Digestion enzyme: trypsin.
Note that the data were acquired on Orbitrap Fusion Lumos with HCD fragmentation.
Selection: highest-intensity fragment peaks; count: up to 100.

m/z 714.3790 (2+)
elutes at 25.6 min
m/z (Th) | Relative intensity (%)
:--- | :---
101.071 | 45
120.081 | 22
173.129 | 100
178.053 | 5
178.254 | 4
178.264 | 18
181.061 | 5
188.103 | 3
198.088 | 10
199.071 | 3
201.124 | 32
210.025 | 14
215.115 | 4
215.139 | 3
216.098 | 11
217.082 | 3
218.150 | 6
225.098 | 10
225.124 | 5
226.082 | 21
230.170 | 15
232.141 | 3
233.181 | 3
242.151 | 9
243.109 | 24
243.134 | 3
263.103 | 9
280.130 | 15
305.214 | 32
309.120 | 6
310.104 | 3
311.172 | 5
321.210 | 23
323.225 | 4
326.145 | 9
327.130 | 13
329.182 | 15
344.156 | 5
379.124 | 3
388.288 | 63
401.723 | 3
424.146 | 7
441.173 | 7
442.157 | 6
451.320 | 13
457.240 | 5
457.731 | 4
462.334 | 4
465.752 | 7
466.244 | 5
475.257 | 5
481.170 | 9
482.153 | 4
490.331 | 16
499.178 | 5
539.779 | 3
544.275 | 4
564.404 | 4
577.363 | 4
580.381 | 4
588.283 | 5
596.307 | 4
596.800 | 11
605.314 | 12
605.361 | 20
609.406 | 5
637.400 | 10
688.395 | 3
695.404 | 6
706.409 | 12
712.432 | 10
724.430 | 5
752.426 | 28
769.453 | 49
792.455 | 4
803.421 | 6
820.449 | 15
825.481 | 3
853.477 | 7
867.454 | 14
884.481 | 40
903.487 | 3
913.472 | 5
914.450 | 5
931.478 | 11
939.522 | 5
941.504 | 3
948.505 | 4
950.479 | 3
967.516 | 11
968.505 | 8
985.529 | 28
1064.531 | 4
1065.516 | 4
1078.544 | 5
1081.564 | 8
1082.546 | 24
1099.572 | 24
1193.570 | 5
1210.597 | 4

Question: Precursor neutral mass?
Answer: Applying (m/z − 1.00728) × 2 yields 1426.743 Da.

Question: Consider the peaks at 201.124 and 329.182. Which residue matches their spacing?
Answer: The peaks are 128.058 apart, matching glutamine (Q) with residue mass 128.059.

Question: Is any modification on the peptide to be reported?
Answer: Yes - a TMTpro tag on K8.

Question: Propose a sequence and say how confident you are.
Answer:
1) SLQNTDGK[+304.2071]FN: almost certain, 99%

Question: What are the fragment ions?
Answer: imm(Q) 101.07, imm(F) 120.08, a2 173.13, int NT-CO 188.10, int NT-H2O 198.09, int TD-H2O 199.07, b2 201.12, int QN-CO 215.12, int NT 216.10, int TD 217.08, int LQ 242.15, int QN 243.11, y2-NH3 263.10, y2 280.13, intact tag 305.21, b3-H2O 311.17, int QNT-H2O 326.15, b3 329.18, int QNT 344.16, int LQNT 457.24, int GK[+304.2071]-CO 462.33, int GK[+304.2071] 490.33, b5 544.28, int K[+304.2071]F 580.38, y8-H2O 2+ 605.31, int DGK[+304.2071] 605.36, int GK[+304.2071]F 637.40, y3-NH3 695.40, int TDGK[+304.2071] 706.41, y3 712.43, y4-NH3 752.43, y4 769.45, y5-NH3 867.45, y5 884.48, y6-H2O 967.52, y6-NH3 968.51, y6 985.53, y7-H2O 1081.56, y7-NH3 1082.55, y7 1099.57, y8-NH3 1210.60

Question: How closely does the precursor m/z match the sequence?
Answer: The theoretical value, m/z 714.3761, yields a relative error of +4.0 ppm.

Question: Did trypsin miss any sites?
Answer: 1 altogether: after K8.

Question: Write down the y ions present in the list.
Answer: y2, y3, y4, y5, y6 and y7.

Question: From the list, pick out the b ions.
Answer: b2, b3 and b5.